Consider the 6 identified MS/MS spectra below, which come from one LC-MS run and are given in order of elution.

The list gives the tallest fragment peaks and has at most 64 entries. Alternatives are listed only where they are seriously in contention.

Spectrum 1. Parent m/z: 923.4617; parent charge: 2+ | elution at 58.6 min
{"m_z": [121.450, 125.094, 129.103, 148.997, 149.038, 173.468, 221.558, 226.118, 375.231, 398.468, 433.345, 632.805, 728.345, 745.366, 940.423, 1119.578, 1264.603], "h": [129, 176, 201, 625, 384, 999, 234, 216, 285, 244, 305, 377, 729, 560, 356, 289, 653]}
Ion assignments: 129.10 = y1-H2O; 226.12 = b2-H2O; 632.81 = y11²⁺; 728.35 = y6; 745.37 = y13²⁺; 940.42 = y8; 1264.60 = y11
Assignment: DKLPQPVQPDPVSHC(+58.01)K (0.90)
Species: Homo sapiens

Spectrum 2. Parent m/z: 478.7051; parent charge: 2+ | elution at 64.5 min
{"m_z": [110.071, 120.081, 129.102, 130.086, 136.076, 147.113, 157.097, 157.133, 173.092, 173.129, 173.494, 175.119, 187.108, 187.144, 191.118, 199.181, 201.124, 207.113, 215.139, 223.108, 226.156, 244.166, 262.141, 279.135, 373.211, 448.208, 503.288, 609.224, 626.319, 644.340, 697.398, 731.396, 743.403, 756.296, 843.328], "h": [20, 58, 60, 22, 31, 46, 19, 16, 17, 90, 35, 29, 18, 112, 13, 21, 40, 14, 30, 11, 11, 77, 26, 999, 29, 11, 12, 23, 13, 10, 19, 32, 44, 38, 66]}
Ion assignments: 120.08 = imm. F; 129.10 = y1-H2O; 130.09 = y1-NH3; 147.11 = y1; 173.13 = a2; 201.12 = b2; 262.14 = y2; 448.21 = y4; 609.22 = y5; 756.30 = y6; 843.33 = y7
Assignment: ISFC(+58.01)ADDK (0.99)
Species: Homo sapiens

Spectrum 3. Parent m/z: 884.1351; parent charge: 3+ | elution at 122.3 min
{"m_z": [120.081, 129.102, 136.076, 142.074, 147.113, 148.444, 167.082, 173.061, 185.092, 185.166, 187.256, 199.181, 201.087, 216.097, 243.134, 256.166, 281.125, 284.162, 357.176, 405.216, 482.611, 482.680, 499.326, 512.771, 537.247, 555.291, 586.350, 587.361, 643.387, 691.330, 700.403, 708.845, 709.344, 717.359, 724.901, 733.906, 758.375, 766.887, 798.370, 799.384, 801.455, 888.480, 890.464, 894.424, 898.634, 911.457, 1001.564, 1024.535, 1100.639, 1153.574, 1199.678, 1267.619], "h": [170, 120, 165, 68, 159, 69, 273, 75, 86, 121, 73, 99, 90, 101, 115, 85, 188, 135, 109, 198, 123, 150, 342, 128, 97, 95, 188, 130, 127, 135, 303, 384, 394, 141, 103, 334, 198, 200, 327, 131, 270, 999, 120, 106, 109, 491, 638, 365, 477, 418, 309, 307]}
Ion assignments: 129.10 = y1-H2O; 147.11 = y1; 167.08 = internal PS-H2O; 185.09 = internal PS; 216.10 = internal SQ; 243.13 = internal EL; 256.17 = internal AAL; 284.16 = internal PSV; 357.18 = internal NEL; 499.33 = y5; 586.35 = y6; 700.40 = y7; 798.37 = b7; 801.46 = y8; 888.48 = y9; 894.42 = b8-NH3; 911.46 = b8; 1001.56 = y10; 1024.54 = b9; 1100.64 = y11; 1153.57 = b10; 1267.62 = b11
Assignment: LPSQENELLENPSVVLSTNSPAALK (0.99)
Species: Homo sapiens

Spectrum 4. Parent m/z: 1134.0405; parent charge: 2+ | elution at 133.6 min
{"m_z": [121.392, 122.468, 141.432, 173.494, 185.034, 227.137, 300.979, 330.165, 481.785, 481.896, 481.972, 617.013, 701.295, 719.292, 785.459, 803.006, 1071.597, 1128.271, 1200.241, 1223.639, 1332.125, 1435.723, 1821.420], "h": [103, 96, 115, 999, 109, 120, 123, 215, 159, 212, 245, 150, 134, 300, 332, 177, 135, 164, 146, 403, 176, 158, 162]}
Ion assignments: 330.17 = b3; 701.30 = b6-H2O; 719.29 = b6; 785.46 = y7; 1223.64 = y11; 1435.72 = y13
Assignment: SELC(+58.01)LDLPDPPEDPVALETR (0.90)
Species: Homo sapiens

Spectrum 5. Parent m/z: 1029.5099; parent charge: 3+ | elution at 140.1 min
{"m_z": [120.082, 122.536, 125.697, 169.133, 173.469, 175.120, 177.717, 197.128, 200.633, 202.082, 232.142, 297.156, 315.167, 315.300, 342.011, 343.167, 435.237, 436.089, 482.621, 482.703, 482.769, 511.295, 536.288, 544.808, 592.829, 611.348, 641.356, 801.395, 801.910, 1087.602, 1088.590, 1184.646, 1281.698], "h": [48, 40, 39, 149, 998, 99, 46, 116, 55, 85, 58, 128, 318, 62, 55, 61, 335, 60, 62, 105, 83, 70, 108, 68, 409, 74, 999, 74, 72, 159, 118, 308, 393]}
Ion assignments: 169.13 = internal PV-CO; 175.12 = y1; 197.13 = internal PV; 202.08 = b2; 297.16 = b3-H2O; 315.17 = b3; 435.24 = y3; 511.30 = b5; 536.29 = y4; 592.83 = y10²⁺; 641.36 = y11²⁺; 1087.60 = y9; 1184.65 = y10; 1281.70 = y11
Assignment: NSLPVPVLETYNTC(+58.01)DTPPPLNNLTPYR (0.90)
Species: Homo sapiens

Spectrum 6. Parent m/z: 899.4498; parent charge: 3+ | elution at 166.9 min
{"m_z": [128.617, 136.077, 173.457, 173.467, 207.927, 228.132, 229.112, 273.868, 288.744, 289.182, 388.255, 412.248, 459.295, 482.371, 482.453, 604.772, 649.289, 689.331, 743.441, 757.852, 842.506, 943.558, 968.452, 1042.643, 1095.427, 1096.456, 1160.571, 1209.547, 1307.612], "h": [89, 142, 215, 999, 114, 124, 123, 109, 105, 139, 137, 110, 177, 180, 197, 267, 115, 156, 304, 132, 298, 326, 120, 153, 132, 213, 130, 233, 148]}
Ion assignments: 388.26 = y4; 459.30 = y5; 604.77 = b10²⁺; 743.44 = y8; 842.51 = y9; 943.56 = y10; 968.45 = b17-H2O²⁺; 1042.64 = y11; 1095.43 = b9; 1307.61 = b11
Assignment: (-17.03)-QFDQDHNINLVSMEVTVNAVAGALK (0.90)
Species: Homo sapiens

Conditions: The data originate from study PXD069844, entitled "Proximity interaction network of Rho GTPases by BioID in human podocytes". Taxonomy: Homo sapiens. Recorded for this sample: material: immortalized podocytes, streptavidin pulldown; treatment: BioID bait Rac1; genotype: nucleotide-free mutant. The protease used was trypsin. The measurements were made on Orbitrap Fusion.